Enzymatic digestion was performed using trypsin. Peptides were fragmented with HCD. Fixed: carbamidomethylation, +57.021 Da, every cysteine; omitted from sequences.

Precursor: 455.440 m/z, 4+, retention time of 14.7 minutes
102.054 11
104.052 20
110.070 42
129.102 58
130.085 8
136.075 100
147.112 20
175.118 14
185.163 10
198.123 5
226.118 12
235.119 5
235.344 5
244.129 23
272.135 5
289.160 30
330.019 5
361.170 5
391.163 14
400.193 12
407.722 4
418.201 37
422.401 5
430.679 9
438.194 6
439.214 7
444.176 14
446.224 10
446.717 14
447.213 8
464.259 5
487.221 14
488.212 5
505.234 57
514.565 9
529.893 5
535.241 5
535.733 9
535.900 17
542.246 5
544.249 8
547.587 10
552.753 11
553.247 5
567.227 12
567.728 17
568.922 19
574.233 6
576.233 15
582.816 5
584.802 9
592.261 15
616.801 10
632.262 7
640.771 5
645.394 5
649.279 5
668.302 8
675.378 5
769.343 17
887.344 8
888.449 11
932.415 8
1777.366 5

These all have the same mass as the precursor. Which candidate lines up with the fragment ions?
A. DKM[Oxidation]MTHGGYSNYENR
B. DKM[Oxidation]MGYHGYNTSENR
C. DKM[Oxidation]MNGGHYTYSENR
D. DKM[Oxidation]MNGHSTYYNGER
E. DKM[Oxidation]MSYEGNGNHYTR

C (DKM[Oxidation]MNGGHYTYSENR). Matched b and y fragment ions: 6 for A, 7 for B, 15 for C, 5 for D and 4 for E.

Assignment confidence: 90%
Lower-ranked matches: DKMM[Oxidation]NGGHYTYSENR - 5%
Assignments (first sequence): imm(E) at 102.054, imm(M) at 104.052, imm(H) at 110.070, imm(Y) at 136.075, y1 at 175.118, b2-H2O at 226.118, b2 at 244.129, y2-NH3 at 272.135, y2 at 289.160, b3 at 391.163, y3-H2O at 400.193, y3 at 418.201, b8 2+ at 444.176, y4-H2O at 487.221, y4-NH3 at 488.212, y4 at 505.234, y8 2+ at 535.241, b10-H2O 2+ at 567.227, b10-NH3 2+ at 567.728, b10 2+ at 576.233, y10 2+ at 592.261, y11-NH3 2+ at 640.771, y11 2+ at 649.279, y5 at 668.302, y6 at 769.343, b8 at 887.344, y7 at 932.415